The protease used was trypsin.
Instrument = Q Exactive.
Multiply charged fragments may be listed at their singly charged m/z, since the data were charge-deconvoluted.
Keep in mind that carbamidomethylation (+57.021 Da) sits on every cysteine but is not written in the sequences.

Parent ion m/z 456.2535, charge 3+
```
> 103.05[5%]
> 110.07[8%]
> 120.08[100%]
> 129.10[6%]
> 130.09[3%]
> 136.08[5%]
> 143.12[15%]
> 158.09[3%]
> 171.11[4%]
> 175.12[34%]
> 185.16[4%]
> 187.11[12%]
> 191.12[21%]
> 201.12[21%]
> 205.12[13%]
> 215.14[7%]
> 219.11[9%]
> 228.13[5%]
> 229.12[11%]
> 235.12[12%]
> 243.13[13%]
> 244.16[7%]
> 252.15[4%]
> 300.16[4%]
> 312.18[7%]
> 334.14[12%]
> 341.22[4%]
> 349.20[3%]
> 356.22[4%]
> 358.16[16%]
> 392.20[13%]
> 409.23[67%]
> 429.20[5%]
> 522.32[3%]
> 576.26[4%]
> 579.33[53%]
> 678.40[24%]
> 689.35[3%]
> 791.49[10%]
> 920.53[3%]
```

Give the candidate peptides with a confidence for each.
FADLELVGIPHR
Conf.: 99%

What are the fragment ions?
110.07: imm. H, 120.08: imm. F, 143.12: internal-GI-CO, 158.09: y1-NH3, 171.11: internal-GI, 175.12: y1, 191.12: a2, 201.12: internal-DL-CO, 205.12: y3^2+, 215.14: internal-LE-CO, 219.11: b2, 229.12: internal-DL, 235.12: internal-PH, 243.13: internal-LE, 300.16: internal-ADL, 312.18: y2, 334.14: b3, 356.22: internal-LEL, 358.16: internal-DLE, 392.20: y3-NH3, 409.23: y3, 429.20: internal-ADLE, 522.32: y4, 576.26: b5, 579.33: y5, 678.40: y6, 689.35: b6, 791.49: y7, 920.53: y8

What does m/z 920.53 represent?
The peak at m/z 920.53 comes from y8, that is, the last 8 residues (ELVGIPHR), charge 1+.

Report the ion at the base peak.
The peak at m/z 120.08 comes from imm. F, that is, the immonium ion of phenylalanine.

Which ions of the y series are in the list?
y1, y2, y3, y4, y5, y6, y7 and y8.

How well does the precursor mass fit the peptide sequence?
m/z calculated: 456.2541. Resulting error: -1.3 ppm.